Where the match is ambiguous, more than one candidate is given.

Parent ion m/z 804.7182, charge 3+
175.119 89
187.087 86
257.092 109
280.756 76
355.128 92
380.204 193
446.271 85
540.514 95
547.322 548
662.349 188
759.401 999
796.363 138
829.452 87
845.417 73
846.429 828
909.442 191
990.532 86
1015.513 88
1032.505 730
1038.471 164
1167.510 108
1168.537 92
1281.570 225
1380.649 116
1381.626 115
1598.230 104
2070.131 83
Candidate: KIDYEM[Oxidation]IEENVWSPDTTIGR 99%
Formula: C105H162N26O37S | Monoisotopic mass: 2411.1315 Da | Mass error: +0.5 ppm | Share of listed intensity explained: 80% | Bond coverage: 12 of 19 | Protein match: Glutathione S-transferase (gst-1, Q1LJ46) | Protein positions: 23-42 | Organism: Cupriavidus metallidurans | Residues the ladder does not order: K1-M6, T17-G19
Matched peaks: y_1 = 175.119; y_7(2+) = 380.204; y_4 = 446.271; y_5 = 547.322; y_6 = 662.349; y_7 = 759.401; b_6 = 796.363; y_8 = 846.429; b_7 = 909.442; y_9 = 1032.505; b_8 = 1038.471; b_9 = 1167.510; b_10 = 1281.570; b_11 = 1380.649

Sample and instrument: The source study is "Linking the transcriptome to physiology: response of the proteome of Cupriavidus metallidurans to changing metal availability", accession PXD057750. Source organism: Cupriavidus metallidurans CH34. Conditions of this sample: medium: Tris-buffered mineral salt medium with sodium gluconate. Proteolysis was carried out with trypsin. MS/MS on Orbitrap Exploris 480, fragmentation by HCD.